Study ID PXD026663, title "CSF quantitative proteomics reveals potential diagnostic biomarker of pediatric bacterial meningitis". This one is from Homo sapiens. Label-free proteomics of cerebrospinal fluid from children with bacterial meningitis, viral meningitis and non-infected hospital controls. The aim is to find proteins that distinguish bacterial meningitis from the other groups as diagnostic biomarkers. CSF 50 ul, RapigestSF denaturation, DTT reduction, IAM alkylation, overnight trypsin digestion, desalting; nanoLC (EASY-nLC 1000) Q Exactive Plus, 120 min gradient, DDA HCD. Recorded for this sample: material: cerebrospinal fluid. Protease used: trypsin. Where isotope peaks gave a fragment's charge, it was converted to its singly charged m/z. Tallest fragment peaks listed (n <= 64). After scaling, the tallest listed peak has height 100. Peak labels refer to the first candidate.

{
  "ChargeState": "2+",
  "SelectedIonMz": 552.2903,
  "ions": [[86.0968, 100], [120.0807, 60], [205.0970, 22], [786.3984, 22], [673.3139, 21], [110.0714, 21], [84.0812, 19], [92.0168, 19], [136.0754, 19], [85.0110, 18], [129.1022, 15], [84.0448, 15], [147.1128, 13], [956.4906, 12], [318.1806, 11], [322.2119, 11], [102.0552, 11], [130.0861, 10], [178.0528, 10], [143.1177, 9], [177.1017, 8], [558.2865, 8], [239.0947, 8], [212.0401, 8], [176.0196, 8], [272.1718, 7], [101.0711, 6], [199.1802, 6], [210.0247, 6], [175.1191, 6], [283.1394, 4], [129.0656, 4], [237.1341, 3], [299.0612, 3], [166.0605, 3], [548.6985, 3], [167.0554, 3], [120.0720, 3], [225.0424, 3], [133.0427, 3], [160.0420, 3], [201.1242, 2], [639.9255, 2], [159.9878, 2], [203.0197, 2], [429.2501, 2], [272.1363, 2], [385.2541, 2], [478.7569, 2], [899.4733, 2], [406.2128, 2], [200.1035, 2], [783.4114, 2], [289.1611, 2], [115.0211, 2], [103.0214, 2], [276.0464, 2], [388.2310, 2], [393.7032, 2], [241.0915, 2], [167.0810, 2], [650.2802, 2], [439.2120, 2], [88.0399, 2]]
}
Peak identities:
86.0968  immonium L/I
120.0807  immonium F
205.0970  b2
786.3984  y7
673.3139  y6
84.0812  immonium K-NH3
129.1022  y1-H2O
84.0448  immonium E-H2O
147.1128  y1
318.1806  b3
102.0552  immonium E
130.0861  y1-NH3
177.1017  a2
558.2865  y5
283.1394  int D[-18.0106]GK
478.7569  y9++
393.7032  y7++
88.0399  immonium D
Best hit: FGLLDED[-18.0106]GKK, 80% / FGLLD[-18.0106]EDGKK, 5%